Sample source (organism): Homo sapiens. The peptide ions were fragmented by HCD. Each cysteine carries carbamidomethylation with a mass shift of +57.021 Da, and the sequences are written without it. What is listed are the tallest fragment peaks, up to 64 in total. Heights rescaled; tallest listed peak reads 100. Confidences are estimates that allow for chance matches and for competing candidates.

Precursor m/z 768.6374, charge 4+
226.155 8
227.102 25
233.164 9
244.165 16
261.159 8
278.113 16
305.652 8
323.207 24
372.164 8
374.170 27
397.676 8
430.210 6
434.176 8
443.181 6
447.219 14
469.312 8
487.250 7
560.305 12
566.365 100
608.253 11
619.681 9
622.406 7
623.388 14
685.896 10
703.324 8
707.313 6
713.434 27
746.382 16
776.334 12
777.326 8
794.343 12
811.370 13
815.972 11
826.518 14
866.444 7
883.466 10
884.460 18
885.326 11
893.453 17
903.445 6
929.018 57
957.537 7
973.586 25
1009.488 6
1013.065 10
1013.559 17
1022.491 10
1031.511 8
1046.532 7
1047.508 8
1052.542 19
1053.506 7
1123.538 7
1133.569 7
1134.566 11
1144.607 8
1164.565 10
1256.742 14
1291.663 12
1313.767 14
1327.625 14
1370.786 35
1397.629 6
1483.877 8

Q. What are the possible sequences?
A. KYGPPCPSCPAPEFLGGPSVFLFPPKPK, high, 90%

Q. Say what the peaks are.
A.
y5+: 566.365
y17++: 929.018
y13+: 1370.786
y6+: 713.434
internal-PEF: 374.170
internal-PE: 227.102
y8+: 973.586
internal-PPK: 323.207
y19++ 13C: 1013.559
y2+: 244.165
y11+: 1256.742
y12+: 1313.767
y7+: 826.518
y15++: 815.972
y19++: 1013.065
y13++: 685.896
internal-FL-CO: 233.164
y17+++: 619.681
b6+: 703.324
y4+: 469.312
y14+: 1483.877
internal-FL: 261.159
y2-H2O+: 226.155

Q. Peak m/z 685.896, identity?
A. The identity of the m/z 685.896 peak is y13++: the last 13 residues (GGPSVFLFPPKPK), charge 2+.

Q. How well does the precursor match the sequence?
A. Calculation gives m/z 768.6435, hence an error of -7.9 ppm.

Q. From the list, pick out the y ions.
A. y2, y4, y5, y6, y7, y8, y11, y12, y13, y14, y15, y17 and y19.

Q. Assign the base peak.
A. That peak, m/z 566.365, is y5+: the last 5 residues (PPKPK), charge 1+.